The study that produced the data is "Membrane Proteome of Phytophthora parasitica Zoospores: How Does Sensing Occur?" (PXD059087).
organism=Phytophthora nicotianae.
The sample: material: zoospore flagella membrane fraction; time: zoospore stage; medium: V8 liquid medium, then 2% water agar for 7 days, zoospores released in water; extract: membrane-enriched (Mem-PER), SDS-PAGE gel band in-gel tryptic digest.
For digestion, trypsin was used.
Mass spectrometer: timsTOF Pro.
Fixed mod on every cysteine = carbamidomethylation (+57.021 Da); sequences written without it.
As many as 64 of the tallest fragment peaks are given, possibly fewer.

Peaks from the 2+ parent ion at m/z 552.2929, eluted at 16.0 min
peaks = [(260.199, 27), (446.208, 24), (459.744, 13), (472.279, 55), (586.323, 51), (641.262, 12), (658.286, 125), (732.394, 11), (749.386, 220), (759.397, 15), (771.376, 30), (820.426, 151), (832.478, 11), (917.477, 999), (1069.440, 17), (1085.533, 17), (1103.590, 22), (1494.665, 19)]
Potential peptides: {"SVPAYNPDLK": "confident, 99%"}
Modified residues: none
Calculated mass: 1102.5659 Da
Mass error: +4.9 ppm
Bond coverage: 6 of 9
Observed mass: 1102.571 Da
Termini: one end was not made by the enzyme
Ions assigned:
ion	m/z
y_2+	260.199
PAYN internal	446.208
y_4+	472.279
y_5+	586.323
PAYNPD internal	658.286
y_6+	749.386
y_7+	820.426
y_8+	917.477